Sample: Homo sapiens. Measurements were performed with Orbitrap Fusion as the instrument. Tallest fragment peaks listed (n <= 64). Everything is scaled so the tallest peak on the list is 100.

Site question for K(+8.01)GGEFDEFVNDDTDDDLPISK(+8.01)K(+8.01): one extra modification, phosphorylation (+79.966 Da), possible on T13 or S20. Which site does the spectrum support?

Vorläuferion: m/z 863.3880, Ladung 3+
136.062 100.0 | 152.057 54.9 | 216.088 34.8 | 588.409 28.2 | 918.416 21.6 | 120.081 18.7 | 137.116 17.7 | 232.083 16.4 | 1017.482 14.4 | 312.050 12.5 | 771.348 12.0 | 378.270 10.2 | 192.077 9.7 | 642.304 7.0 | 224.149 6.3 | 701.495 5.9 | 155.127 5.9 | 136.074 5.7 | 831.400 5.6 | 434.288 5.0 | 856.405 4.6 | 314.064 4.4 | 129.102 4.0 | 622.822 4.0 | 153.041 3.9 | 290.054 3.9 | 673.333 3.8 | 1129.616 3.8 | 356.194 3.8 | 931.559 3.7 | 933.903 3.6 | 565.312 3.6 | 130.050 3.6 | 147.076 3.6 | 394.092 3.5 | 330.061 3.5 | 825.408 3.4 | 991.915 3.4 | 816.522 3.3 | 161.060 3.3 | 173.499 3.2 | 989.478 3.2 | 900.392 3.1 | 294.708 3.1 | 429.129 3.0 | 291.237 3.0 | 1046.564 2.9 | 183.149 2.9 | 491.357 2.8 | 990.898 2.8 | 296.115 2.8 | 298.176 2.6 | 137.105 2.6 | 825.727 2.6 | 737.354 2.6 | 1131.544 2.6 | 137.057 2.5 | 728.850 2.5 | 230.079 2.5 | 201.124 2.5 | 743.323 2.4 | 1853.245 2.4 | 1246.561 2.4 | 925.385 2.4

On the basis of y3 at 378.270, y5 at 588.409 and y6 at 701.495, the site that fits is T13, not S20. T13 is the site: K(+8.01)GGEFDEFVNDDT(+79.97)DDDLPISK(+8.01)K(+8.01).

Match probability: 99%
Fragment matches:
mz,ion
588.409,y5
918.416,b8
120.081,imm. F
137.116,y1-H2O
1017.482,b9
771.348,b7
378.270,y3
642.304,b6
701.495,y6
155.127,y1
434.288,int PISK(+8.01)
622.822,y11-H3PO4²⁺
1129.616,y10-H3PO4
931.559,y8
565.312,y10-H3PO4²⁺
816.522,y7
989.478,a9
900.392,b8-H2O
294.708,y5²⁺
291.237,y2
1046.564,y9
491.357,y4
298.176,int PIS
737.354,y13-H3PO4²⁺
1131.544,b10
1246.561,b11